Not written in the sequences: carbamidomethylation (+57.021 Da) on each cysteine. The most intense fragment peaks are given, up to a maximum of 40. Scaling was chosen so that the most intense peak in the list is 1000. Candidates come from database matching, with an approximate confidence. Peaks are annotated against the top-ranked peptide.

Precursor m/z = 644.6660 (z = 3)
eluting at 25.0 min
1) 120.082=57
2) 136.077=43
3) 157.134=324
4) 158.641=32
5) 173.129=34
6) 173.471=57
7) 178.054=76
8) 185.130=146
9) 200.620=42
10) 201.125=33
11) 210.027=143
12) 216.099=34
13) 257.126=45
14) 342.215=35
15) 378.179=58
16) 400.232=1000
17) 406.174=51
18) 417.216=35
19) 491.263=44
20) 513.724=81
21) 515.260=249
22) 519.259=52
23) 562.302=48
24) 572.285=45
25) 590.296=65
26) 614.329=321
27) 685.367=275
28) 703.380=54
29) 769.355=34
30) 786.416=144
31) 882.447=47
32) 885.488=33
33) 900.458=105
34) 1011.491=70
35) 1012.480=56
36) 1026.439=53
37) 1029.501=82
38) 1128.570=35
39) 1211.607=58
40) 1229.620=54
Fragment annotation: y4 (400.232); y4 2+ (200.620); y5 (515.260); y6 (614.329); y7 (685.367); y8 (786.416); y9 (900.458); y10 (1029.501); y11 (1128.570); y12 (1229.620); b2 (185.130); b7 (590.296); b8 (703.380); y9-H2O (882.447); y10-H2O (1011.491); y10-NH3 (1012.480); y12-H2O (1211.607); b7-H2O (572.285); b10-H2O (885.488); a2 (157.134); a7 (562.302); internal TV-CO (173.129); internal TV (201.125); internal NT (216.099); immonium Y (136.077)
Potential peptides:
* ALGGAGYITVENTAVDPAGR: 99%
Modified residues: none
Chemical formula: C83H134N24O29
Calculated mass: 1930.9749 Da
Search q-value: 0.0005
Neutral mass: 1930.976 Da

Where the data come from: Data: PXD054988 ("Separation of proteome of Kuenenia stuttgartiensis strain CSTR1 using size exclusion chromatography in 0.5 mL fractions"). The sample originates from Candidatus Kuenenia stuttgartensis. Conditions of this sample: run type: fraction series; strain: CSTR1; material: cell extract; extract: size exclusion fraction F17 (0.5 mL); fraction: F17. The peptides result from digestion with trypsin. Tandem mass spectra were obtained on Orbitrap Fusion by means of HCD fragmentation.